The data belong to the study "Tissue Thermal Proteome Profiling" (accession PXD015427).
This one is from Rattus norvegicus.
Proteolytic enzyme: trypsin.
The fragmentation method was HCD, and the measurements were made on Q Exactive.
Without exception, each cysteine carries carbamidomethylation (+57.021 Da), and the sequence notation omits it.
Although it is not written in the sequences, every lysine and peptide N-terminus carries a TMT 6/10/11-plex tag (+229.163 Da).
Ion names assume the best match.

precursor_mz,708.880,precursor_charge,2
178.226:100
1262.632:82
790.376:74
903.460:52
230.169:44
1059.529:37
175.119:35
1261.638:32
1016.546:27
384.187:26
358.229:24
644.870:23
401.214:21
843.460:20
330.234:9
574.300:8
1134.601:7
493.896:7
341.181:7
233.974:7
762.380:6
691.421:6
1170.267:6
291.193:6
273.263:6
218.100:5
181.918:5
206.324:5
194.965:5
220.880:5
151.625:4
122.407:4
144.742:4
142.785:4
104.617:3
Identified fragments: 175.119 -> y1, 230.169 -> cleaved tag, 330.234 -> a1, 358.229 -> b1, 384.187 -> y3-NH3, 401.214 -> y3, 574.300 -> b3, 762.380 -> a5, 790.376 -> b5, 843.460 -> y7, 903.460 -> b6, 1016.546 -> b7, 1059.529 -> y9
Proposed peptide: QSESEIIPER
Est. probability: 0.99
Chemical formula: C57[13C]4H102N15[15N]O22; Backbone bonds with an ion: 6 of 9; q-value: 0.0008; Species: Rattus norvegicus; Order taken from the database: S2-E3, S4-E5, P8-E9